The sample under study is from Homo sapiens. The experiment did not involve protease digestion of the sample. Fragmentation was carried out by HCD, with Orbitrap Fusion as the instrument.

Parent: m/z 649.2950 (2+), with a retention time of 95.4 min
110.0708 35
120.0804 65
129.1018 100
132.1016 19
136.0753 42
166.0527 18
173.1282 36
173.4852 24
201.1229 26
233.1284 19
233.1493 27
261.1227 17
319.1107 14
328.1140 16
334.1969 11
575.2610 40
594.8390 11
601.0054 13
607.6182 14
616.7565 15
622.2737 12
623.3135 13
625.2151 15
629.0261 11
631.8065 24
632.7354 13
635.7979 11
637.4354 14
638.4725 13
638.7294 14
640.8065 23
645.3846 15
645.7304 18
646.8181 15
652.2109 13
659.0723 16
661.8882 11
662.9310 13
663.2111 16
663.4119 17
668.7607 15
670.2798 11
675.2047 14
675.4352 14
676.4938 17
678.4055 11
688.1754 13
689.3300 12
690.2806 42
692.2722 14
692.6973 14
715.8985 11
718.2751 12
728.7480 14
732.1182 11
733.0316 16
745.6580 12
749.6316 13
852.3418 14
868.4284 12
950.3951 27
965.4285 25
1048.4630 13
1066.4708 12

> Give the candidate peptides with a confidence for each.
SLFPYPYTYM[+15.9949], almost certain, 99%

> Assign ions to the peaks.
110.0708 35 ?
120.0804 65 imm. F
129.1018 100 ?
132.1016 19 ?
136.0753 42 imm. Y
166.0527 18 y(1)+
173.1282 36 a(2)+
173.4852 24 ?
201.1229 26 b(2)+
233.1284 19 ?
233.1493 27 ?
261.1227 17 ?
319.1107 14 ?
328.1140 16 ?
334.1969 11 ?
575.2610 40 ?
594.8390 11 ?
601.0054 13 ?
607.6182 14 ?
616.7565 15 ?
622.2737 12 ?
623.3135 13 ?
625.2151 15 ?
629.0261 11 ?
631.8065 24 ?
632.7354 13 ?
635.7979 11 ?
637.4354 14 ?
638.4725 13 ?
638.7294 14 ?
640.8065 23 ?
645.3846 15 ?
645.7304 18 ?
646.8181 15 ?
652.2109 13 ?
659.0723 16 ?
661.8882 11 ?
662.9310 13 ?
663.2111 16 ?
663.4119 17 ?
668.7607 15 ?
670.2798 11 ?
675.2047 14 ?
675.4352 14 ?
676.4938 17 ?
678.4055 11 ?
688.1754 13 ?
689.3300 12 ?
690.2806 42 y(5)+
692.2722 14 ?
692.6973 14 ?
715.8985 11 ?
718.2751 12 ?
728.7480 14 ?
732.1182 11 ?
733.0316 16 ?
745.6580 12 ?
749.6316 13 ?
852.3418 14 ?
868.4284 12 b(7)+
950.3951 27 y(7)+
965.4285 25 ?
1048.4630 13 ?
1066.4708 12 ?